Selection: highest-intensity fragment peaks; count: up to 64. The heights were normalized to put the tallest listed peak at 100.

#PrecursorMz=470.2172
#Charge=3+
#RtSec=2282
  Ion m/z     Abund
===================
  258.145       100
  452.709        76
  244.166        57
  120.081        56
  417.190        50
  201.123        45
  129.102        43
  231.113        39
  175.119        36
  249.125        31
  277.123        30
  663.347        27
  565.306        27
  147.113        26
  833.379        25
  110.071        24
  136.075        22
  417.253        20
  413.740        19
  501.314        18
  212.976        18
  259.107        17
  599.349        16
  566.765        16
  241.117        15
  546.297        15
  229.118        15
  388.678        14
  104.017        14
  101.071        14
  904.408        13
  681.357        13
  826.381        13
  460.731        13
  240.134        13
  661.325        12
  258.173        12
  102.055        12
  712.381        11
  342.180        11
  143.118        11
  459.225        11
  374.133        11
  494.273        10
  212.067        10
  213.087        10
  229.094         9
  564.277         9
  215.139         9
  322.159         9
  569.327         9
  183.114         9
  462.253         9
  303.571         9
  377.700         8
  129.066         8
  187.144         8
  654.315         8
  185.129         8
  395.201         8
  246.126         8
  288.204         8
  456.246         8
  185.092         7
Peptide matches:
1. EFDIAGDEDNRK	almost certain
PTMs: none
Monoisotopic mass: 1407.6266 Da
Mass error: +2.2 ppm
Matched intensity: 34%
Cleavages seen: 7 of 11
From protein: SH3 domain binding glutamate rich protein (SH3BGR, A0AAA9TVI1)
Location: 109-120
Taxon: Bos taurus
Order not shown by the fragments: E1-F2, D3-I4, E8-D9, N10-R11
Interpreted peaks:
y8(2+) 452.709
imm(F) 120.081
y7(2+) 417.190
y1-18 129.102
a2 249.125
y1 147.113
y7 833.379
y3 417.253
b2-18 259.107
y10(2+) 566.765
y6(2+) 388.678
y8 904.408
y5 661.325
a1 102.055
b3-18 374.133
y5-18(2+) 322.159
Likely interfering peptide: NNFAVGYR [z=2] - y1 175.119, b2 229.094, y3 395.201, y4 494.273, y5 565.306, y6 712.381

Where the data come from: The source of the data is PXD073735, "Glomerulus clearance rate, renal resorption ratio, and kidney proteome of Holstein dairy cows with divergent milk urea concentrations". Sample source (organism): Bos taurus. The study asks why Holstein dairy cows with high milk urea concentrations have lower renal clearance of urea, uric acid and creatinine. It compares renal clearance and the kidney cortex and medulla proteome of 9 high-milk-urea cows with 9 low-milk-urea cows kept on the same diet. Recorded for this sample: strain: German Holstein; material: kidney cortex and medulla; medium: total mixed ration, 15% crude protein. Protease used: trypsin. MS used: Q Exactive HF.